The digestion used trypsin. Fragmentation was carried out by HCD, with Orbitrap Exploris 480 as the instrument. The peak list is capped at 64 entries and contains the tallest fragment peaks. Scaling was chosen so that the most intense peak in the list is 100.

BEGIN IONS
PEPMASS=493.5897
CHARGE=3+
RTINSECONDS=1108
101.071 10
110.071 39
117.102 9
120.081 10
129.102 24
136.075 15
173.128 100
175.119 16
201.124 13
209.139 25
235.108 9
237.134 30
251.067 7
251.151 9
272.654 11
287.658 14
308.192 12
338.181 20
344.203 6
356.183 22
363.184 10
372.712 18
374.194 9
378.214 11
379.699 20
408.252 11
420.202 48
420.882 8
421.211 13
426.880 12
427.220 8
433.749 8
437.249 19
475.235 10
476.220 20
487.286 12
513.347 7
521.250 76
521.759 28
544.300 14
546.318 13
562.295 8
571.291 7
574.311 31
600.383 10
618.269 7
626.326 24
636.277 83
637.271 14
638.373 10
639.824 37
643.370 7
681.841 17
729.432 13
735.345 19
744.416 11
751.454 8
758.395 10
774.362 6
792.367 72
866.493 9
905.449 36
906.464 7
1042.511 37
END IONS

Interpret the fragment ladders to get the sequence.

Since the precursor at m/z 493.5897 has charge 3+, its neutral mass is 1477.747 Da.

y series, read from the C-terminus, starting from water plus a proton (19.018):
y1 175.119: +156.101 = R
y3 363.184: +188.065 = possibly G + M, or S + T
y4 420.202: +57.018 = G
y5 521.250: +101.048 = T
y6 636.277: +115.027 = D
y7 735.345: +99.068 = V
y8 792.367: +57.022 = G
y9 905.449: +113.082 = L/I
y10 1042.511: +137.062 = H
The last y ion falls 436.24 short of MH+, which corresponds to a stretch of undetermined residues

For the b series, read from the N-terminus and start from a proton (1.007):
b2 201.124: +200.117 = possibly L/I + S, or T + V
b3 338.181: +137.057 = H
b4 437.249: +99.068 = V
b5 574.311: +137.062 = H
b7 744.416: +170.105 = possibly A + V, or G + L/I

From these steps alone: <200.117>HVHLGVDTG<188.065>R. Read L as L or I.

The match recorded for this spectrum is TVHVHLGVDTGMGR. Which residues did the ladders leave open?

The gap of 200.117 is TV, calculated 200.116.
The gap of 188.065 is MG, calculated 188.062.
The whole peptide comes to 1477.746 Da, against 1477.747 measured.

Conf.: near certain, 99%
Peak assignments:
a2: 173.128
y6: 636.277
y5: 521.250
y8: 792.367
y4: 420.202
imm. H: 110.071
y12(2+): 639.824
y10: 1042.511
y9: 905.449
b5: 574.311
internal VH: 237.134
y10(2+): 521.759
internal VH-28: 209.139
b3: 338.181
b4: 437.249
y7: 735.345
b7(2+): 372.712
y1: 175.119
b5(2+): 287.658
a5: 546.318
b2: 201.124
b7: 744.416
y3: 363.184
internal HL: 251.151
internal HVH: 374.194
y11-18(2+): 562.295
y6-18: 618.269
y11(2+): 571.291
y8-18: 774.362
b6(2+): 344.203